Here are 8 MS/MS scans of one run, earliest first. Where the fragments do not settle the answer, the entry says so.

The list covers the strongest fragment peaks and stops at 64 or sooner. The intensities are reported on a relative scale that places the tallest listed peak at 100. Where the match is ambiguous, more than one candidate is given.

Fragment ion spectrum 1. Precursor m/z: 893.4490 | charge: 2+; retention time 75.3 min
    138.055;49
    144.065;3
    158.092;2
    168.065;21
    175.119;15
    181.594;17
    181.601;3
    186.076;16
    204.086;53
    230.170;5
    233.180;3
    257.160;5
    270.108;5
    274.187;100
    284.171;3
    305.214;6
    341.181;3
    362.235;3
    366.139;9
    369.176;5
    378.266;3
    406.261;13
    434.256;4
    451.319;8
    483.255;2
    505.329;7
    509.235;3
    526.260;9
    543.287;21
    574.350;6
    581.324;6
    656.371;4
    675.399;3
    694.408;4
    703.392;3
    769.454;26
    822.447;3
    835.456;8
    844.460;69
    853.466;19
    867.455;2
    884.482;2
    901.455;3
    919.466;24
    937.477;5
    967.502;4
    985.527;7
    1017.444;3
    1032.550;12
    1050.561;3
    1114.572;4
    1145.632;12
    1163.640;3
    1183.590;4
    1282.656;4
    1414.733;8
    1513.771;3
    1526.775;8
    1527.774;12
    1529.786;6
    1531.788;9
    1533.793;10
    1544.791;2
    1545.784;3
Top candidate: (+304.21)-TVS(+79.97)ETDIIPGDVR
Assignment confidence: confident, 99%
Error: -2.7 ppm
Fragment annotation: 158.092 (y1-NH3) | 175.119 (y1) | 257.160 (y2-NH3) | 270.108 (internal PGD) | 274.187 (y2) | 305.214 (tag ion) | 369.176 (internal PGDV) | 378.266 (a1) | 406.261 (b1) | 505.329 (b2) | 526.260 (y5-NH3) | 543.287 (y5) | 574.350 (b3-H3PO4) | 656.371 (y6) | 703.392 (b4-H3PO4) | 769.454 (y7) | 844.460 (precursor-H3PO4 2+) | 867.455 (y8-NH3) | 884.482 (y8) | 919.466 (b6-H3PO4) | 985.527 (y9) | 1017.444 (b6) | 1032.550 (b7-H3PO4) | 1114.572 (y10) | 1145.632 (b8-H3PO4) | 1183.590 (y11-H3PO4) | 1282.656 (y12-H3PO4) | 1414.733 (b11-H3PO4)

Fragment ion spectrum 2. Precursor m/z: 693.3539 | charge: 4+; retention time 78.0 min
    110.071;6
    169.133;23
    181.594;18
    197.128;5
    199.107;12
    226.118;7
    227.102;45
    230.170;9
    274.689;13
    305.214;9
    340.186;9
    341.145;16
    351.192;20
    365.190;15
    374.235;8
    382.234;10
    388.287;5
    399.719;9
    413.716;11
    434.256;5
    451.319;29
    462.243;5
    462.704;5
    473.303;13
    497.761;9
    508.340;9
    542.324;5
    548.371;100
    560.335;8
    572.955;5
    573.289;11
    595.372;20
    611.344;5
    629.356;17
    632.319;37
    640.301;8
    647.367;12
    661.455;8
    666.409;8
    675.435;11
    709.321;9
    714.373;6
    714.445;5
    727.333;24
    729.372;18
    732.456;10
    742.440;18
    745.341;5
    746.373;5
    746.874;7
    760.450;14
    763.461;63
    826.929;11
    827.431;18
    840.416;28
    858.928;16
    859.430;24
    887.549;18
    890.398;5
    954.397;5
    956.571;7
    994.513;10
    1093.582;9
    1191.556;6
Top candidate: (+304.21)-S(+79.97)VSSIPVPQDIM(+15.99)DTHPASGK(+304.21)
Assignment confidence: fairly confident, 95%
Error: -1.5 ppm
Fragment annotation: 110.071 (Imm-H) | 305.214 (tag ion) | 341.145 (internal PQD) | 382.234 (y5 2+) | 451.319 (y1) | 473.303 (b2-H3PO4) | 508.340 (y2) | 560.335 (b3-H3PO4) | 572.955 (y13 3+) | 595.372 (y3) | 632.319 (y9 2+) | 640.301 (b3-H2O) | 647.367 (b4-H3PO4) | 666.409 (y4) | 714.373 (y11-CH4SO 2+) | 727.333 (b4-H2O) | 745.341 (b4) | 746.373 (y11 2+) | 746.874 (y11 2+ iso1) | 760.450 (b5-H3PO4) | 763.461 (y5) | 826.929 (y13-CH4SO 2+) | 827.431 (y13-CH4SO 2+ iso1) | 840.416 (b5-H2O) | 858.928 (y13 2+) | 859.430 (y13 2+ iso1) | 956.571 (b7-H3PO4)

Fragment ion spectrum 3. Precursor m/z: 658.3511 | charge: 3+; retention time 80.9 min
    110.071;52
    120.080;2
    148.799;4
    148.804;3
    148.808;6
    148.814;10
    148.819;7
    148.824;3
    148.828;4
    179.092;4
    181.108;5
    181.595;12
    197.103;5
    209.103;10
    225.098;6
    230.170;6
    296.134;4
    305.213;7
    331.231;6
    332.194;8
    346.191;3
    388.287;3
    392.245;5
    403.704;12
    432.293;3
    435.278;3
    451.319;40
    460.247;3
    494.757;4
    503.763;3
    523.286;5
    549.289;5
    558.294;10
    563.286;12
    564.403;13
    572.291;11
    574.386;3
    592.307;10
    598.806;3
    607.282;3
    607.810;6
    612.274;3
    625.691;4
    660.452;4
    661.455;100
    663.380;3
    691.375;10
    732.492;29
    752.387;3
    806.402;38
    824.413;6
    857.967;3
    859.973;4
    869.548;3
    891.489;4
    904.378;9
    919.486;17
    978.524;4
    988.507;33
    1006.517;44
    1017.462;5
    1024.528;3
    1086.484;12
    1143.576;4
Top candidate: (+304.21)-SMS(+79.97)VDLSHAPLK(+304.21)
Assignment confidence: confident, 98%
Error: -1.8 ppm
Fragment annotation: 110.071 (Imm-H) | 181.108 (internal HA-CO) | 197.103 (internal SH-CO) | 209.103 (internal HA) | 225.098 (internal SH) | 296.134 (internal SHA) | 305.213 (tag ion) | 331.231 (y3 2+) | 392.245 (b1) | 435.278 (y5 2+) | 451.319 (y1) | 523.286 (b2) | 564.403 (y2) | 572.291 (b8-H3PO4 2+) | 592.307 (b3-H3PO4) | 607.810 (b9-H3PO4 2+) | 612.274 (b8-H2O 2+) | 625.691 (precursor-H3PO4 3+) | 661.455 (y3) | 691.375 (b4-H3PO4) | 732.492 (y4) | 806.402 (b5-H3PO4) | 869.548 (y5) | 904.378 (b5) | 919.486 (b6-H3PO4) | 1006.517 (b7-H3PO4) | 1017.462 (b6) | 1086.484 (b7-H2O) | 1143.576 (b8-H3PO4)

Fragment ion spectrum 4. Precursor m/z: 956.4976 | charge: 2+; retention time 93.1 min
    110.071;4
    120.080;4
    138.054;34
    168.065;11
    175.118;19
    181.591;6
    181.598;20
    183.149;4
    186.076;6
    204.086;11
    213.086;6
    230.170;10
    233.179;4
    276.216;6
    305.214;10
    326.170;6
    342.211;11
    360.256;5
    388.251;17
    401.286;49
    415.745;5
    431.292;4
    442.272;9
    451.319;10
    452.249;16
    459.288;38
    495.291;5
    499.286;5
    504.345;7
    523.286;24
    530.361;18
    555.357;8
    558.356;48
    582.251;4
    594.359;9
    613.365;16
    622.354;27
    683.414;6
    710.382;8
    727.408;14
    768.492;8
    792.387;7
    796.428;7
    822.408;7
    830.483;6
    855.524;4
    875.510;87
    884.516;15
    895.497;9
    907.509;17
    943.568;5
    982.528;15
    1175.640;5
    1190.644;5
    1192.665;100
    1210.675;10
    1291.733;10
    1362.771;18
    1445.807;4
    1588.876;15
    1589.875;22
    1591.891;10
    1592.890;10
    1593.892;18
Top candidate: (+304.21)-M(+15.99)AVPISVS(+79.97)NPDLLR
Assignment confidence: confident, 98%
Error: -2.9 ppm
Fragment annotation: 175.118 (y1) | 305.214 (tag ion) | 326.170 (internal PDL) | 401.286 (y3) | 452.249 (b1) | 459.288 (b2-CH4SO) | 495.291 (a2) | 499.286 (y4-NH3) | 523.286 (b2) | 558.356 (b3-CH4SO) | 594.359 (a3) | 613.365 (y5) | 622.354 (b3) | 710.382 (y6-NH3) | 727.408 (y6) | 768.492 (b5-CH4SO) | 796.428 (y7-H3PO4) | 855.524 (b6-CH4SO) | 895.497 (y8-H3PO4) | 907.509 (precursor-H3PO4 2+) | 982.528 (y9-H3PO4) | 1192.665 (y11-H3PO4) | 1291.733 (y12-H3PO4) | 1362.771 (y13-H3PO4)

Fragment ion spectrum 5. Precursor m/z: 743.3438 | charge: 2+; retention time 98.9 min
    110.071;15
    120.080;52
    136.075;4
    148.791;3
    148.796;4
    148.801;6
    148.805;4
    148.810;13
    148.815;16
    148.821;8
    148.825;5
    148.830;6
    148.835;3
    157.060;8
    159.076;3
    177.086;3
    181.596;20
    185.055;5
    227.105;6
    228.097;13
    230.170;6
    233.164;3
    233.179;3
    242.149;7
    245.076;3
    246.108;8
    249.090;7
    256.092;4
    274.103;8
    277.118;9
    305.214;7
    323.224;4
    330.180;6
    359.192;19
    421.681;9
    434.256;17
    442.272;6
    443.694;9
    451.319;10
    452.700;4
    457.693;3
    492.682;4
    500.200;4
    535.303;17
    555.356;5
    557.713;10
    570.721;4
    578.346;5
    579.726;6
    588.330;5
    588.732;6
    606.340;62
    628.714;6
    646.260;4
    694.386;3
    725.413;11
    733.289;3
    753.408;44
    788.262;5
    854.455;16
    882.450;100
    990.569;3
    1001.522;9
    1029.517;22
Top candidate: (+304.21)-ETAFEFLS(+79.97)SA
Assignment confidence: fairly confident, 95%
Next best: (+304.21)-ETAFEFLSS(+79.97)A [doubtful, 5%]
Same sequence; the site is what is uncertain.
Error: -2.0 ppm
Fragment annotation, taking the likeliest candidate: 120.080 (Imm-F) | 159.076 (y2-H2O) | 177.086 (y2) | 246.108 (y3-H3PO4) | 277.118 (internal FE) | 305.214 (tag ion) | 359.192 (y4-H3PO4) | 434.256 (b1) | 535.303 (b2) | 578.346 (a3) | 588.330 (b3-H2O) | 606.340 (b3) | 725.413 (a4) | 753.408 (b4) | 854.455 (a5) | 882.450 (b5) | 1001.522 (a6) | 1029.517 (b6)

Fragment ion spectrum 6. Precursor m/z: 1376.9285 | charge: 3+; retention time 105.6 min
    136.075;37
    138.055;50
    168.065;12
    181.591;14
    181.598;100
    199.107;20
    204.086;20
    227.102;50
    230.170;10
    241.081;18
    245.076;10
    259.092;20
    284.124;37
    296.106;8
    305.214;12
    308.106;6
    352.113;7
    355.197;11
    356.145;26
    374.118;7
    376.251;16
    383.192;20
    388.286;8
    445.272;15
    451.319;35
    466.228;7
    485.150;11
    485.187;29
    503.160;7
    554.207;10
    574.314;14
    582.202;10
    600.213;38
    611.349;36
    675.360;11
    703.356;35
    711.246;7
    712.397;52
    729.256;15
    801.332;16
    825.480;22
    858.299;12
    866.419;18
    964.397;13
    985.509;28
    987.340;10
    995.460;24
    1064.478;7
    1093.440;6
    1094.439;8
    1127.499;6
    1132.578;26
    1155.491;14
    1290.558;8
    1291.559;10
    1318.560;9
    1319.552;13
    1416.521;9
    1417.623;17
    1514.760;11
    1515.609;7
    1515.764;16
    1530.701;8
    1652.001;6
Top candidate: (+304.21)-AS(+79.97)EEYEC(+57.02)YVIPEEEDEEEPADVFC(+57.02)ITC(+57.02)K(+304.21)
Assignment confidence: confident, 99%
Error: -2.7 ppm
Fragment annotation: 136.075 (Imm-Y) | 199.107 (internal PE-CO) | 227.102 (internal PE) | 241.081 (internal EE-H2O) | 245.076 (internal ED) | 259.092 (internal EE) | 284.124 (internal PAD) | 305.214 (tag ion) | 308.106 (internal FC(+57.02)) | 356.145 (internal PEE) | 374.118 (internal EED) | 376.251 (b1) | 383.192 (internal PADV) | 445.272 (b2-H3PO4) | 451.319 (y1) | 485.187 (internal PEEE) | 503.160 (internal EEED) | 574.314 (b3-H3PO4) | 600.213 (internal PEEED) | 611.349 (y2) | 703.356 (b4-H3PO4) | 712.397 (y3) | 729.256 (internal PEEEDE) | 801.332 (b4) | 825.480 (y4) | 866.419 (b5-H3PO4) | 964.397 (b5) | 985.509 (y5) | 995.460 (b6-H3PO4) | 1064.478 (y15-H2O 2+) | 1093.440 (b6) | 1094.439 (b6 iso1) | 1132.578 (y6) | 1155.491 (b7-H3PO4) | 1318.560 (b8-H3PO4) | 1319.552 (b8-H3PO4 iso1) | 1416.521 (b8) | 1417.623 (b9-H3PO4) | 1514.760 (y10) | 1515.609 (b9) | 1515.764 (y10 iso1) | 1530.701 (b10-H3PO4)

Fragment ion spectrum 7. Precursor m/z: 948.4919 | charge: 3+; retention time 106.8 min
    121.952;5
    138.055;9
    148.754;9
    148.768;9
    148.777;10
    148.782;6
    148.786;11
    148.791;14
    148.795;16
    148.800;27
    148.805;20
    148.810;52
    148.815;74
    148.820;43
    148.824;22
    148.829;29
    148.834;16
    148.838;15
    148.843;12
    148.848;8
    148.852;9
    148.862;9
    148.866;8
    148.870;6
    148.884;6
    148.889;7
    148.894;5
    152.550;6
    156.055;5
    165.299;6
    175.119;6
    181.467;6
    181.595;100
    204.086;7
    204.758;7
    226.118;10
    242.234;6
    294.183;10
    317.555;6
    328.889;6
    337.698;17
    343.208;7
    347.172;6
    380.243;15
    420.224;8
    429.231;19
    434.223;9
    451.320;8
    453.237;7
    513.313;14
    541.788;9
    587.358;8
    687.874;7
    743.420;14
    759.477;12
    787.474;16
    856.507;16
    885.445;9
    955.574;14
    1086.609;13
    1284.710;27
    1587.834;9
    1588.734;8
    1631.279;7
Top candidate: (+304.21)-RGS(+79.97)SIPQFTNSPTMVIMVGLPAR
Assignment confidence: fairly confident, 90%
Next best: (+304.21)-RGSS(+79.97)IPQFTNSPTMVIMVGLPAR [doubtful, 5%]
Same sequence; the site is what is uncertain.
Error: -0.7 ppm
Fragment annotation, taking the likeliest candidate: 175.119 (y1) | 294.183 (b3-H3PO4 2+) | 337.698 (b4-H3PO4 2+) | 343.208 (y3) | 434.223 (b5-H2O 2+) | 513.313 (y5) | 587.358 (b3-H3PO4) | 687.874 (b10-H3PO4 2+) | 743.420 (y7) | 787.474 (b5-H3PO4) | 856.507 (y8) | 885.445 (b5) | 955.574 (y9) | 1086.609 (y10) | 1284.710 (y12)

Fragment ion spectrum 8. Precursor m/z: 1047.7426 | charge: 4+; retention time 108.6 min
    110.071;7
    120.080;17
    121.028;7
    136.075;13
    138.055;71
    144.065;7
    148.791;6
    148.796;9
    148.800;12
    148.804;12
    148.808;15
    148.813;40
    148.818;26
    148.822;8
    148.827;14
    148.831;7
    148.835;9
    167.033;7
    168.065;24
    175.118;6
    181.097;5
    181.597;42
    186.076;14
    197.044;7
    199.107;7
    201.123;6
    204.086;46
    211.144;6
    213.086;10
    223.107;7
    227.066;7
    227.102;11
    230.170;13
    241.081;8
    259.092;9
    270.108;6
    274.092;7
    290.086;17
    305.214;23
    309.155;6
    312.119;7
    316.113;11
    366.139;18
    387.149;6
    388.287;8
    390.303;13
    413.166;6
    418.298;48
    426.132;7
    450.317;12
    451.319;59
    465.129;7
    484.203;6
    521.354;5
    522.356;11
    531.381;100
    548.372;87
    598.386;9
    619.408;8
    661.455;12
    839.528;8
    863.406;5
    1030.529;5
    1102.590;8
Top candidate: (+304.21)-LLPPNS(+79.97)SSSSFSYQFSDLDSAAVDSDM(+15.99)YDLPK(+304.21)
Assignment confidence: doubtful, 15%
Next best: (+304.21)-LLPPNSS(+79.97)SSSFSYQFSDLDSAAVDSDM(+15.99)YDLPK(+304.21) [doubtful, 10%]; (+304.21)-LLPPNSSS(+79.97)SSFSYQFSDLDSAAVDSDM(+15.99)YDLPK(+304.21) [doubtful, 5%]; (+304.21)-LLPPNSSSS(+79.97)SFSYQFSDLDSAAVDSDM(+15.99)YDLPK(+304.21) [doubtful, 5%]
Same sequence; the site is what is uncertain.
Fragment annotation, taking the likeliest candidate: 120.080 (Imm-F) | 136.075 (Imm-Y) | 305.214 (tag ion) | 309.155 (internal PPN) | 390.303 (a1) | 418.298 (b1) | 426.132 (internal DM(+15.99)Y) | 451.319 (y1) | 465.129 (internal DSDM(+15.99)) | 531.381 (b2) | 548.372 (y2) | 661.455 (y3) | 839.528 (b5)

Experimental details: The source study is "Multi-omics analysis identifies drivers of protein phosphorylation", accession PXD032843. Organism(s): Mus musculus. Proteolysis: trypsin. Fragmentation used: HCD.